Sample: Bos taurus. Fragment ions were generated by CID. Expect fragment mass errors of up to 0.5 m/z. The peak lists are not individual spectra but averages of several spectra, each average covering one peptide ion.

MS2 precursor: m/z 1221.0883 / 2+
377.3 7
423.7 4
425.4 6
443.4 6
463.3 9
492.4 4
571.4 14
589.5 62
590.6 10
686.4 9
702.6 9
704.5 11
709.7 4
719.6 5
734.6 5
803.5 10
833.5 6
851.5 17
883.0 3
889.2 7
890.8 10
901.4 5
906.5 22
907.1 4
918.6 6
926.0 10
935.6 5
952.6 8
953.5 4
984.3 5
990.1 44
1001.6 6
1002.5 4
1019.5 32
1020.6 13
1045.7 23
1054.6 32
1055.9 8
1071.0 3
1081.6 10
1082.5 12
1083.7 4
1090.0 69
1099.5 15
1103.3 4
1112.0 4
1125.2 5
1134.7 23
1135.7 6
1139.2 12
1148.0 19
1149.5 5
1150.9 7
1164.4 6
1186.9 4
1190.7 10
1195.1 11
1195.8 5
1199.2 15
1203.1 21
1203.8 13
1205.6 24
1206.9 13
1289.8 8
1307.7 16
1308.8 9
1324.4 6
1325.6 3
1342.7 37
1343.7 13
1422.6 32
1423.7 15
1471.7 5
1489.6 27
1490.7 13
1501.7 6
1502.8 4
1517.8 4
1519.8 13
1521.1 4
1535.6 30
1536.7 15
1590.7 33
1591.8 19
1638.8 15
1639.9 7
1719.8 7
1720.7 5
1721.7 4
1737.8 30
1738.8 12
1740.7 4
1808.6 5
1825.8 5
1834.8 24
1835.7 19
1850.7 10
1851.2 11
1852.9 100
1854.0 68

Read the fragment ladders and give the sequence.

Precursor: m/z 1221.0883; charge: 2+; neutral mass: 2440.162 Da.

y series, read from the C-terminus, beginning at water plus a proton (19.018):
y? 377.3: +358.3 = a gap, left open
y? 492.4: +115.1 = D
y? 589.5: +97.1 = P
y? 702.6: +113.1 = L/I
y? 803.5: +100.9 = T
y? 906.5: +103.0 = C
y? 1019.5: +113.0 = L/I
y? 1134.7: +115.2 = D
y? 1205.6: +70.9 = A
y? 1342.7: +137.1 = H
y? 1489.6: +146.9 = F
y? 1590.7: +101.1 = T
y? 1737.8: +147.1 = F
y? 1850.7: +112.9 = L/I
How far from the last y ion to MH+? 590.5 = a gap, left open

b series, read from the N-terminus, beginning at a proton (1.007):
b? 463.3: +462.3 = a gap, left open
b? 704.5: +241.2 = maybe K/Q + L/I; order not shown
b? 851.5: +147.0 = F
b? 952.6: +101.1 = T
b? 1099.5: +146.9 = F
b? 1307.7: +208.2 = maybe A + H; order not shown
b? 1422.6: +114.9 = D
b? 1535.6: +113.0 = L/I
b? 1638.8: +103.2 = C
b? 1852.9: +214.1 = maybe D + V, or L/I + T; order not shown

Across the two ladders, b 463.3 to the complement of y 1850.7: 128.2 = K/Q

Partial sequence: [462.3](K/Q)LFTFHADLCTLPD[358.3]. L = Leu or Ile.

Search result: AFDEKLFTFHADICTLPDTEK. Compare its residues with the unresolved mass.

AFDE accounts for the 462.3 gap (calc. 462.175).
TEK accounts for the 358.3 gap (calc. 358.185).
Whole peptide: calculated 2440.162 Da, measured 2440.162.

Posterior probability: 99%
Annotated peaks: 377.3: y3 +TEK, 492.4: y4 +D, 589.5: y5 +P, 702.6: y6 +L, 803.5: y7 +T, 906.5: y8 +C, 1019.5: y9 +I, 1134.7: y10 +D, 1205.6: y11 +A, 1342.7: y12 +H, 1489.6: y13 +F, 1590.7: y14 +T, 1737.8: y15 +F, 1850.7: y16 +L, 926.0: y16²⁺, 990.1: y17²⁺ +K, 1054.6: y18²⁺ +E, 1112.0: y19²⁺ +D, 463.3: b4, 704.5: b6 +KL, 851.5: b7 +F, 952.6: b8 +T, 1099.5: b9 +F, 1307.7: b11 +HA, 1422.6: b12 +D, 1535.6: b13 +I, 1638.8: b14 +C, 1852.9: b16 +TL, 571.4: y5-H2O, 1001.6: y9-H2O, 1471.7: y13-H2O, 1719.8: y15-H2O, 1045.7: y18-H2O²⁺, 686.4: b6-H2O, 833.5: b7-H2O, 935.6: b8-NH3, 1081.6: b9-H2O, 1082.5: b9-NH3, 1517.8: b13-H2O, 1834.8: b16-H2O, 590.6: y5 isotope, 953.5: b8 isotope, 1020.6: y9 isotope, 1083.7: b9-NH3 isotope, 1135.7: y10 isotope, 1308.8: b11 isotope, 1343.7: y12 isotope, 1423.7: b12 isotope, 1490.7: y13 isotope, 1536.7: b13 isotope, 1591.8: y14 isotope, 1639.9: b14 isotope, 1720.7: y15-H2O isotope, 1738.8: y15 isotope, 1835.7: b16-H2O isotope, 1854.0: b16 isotope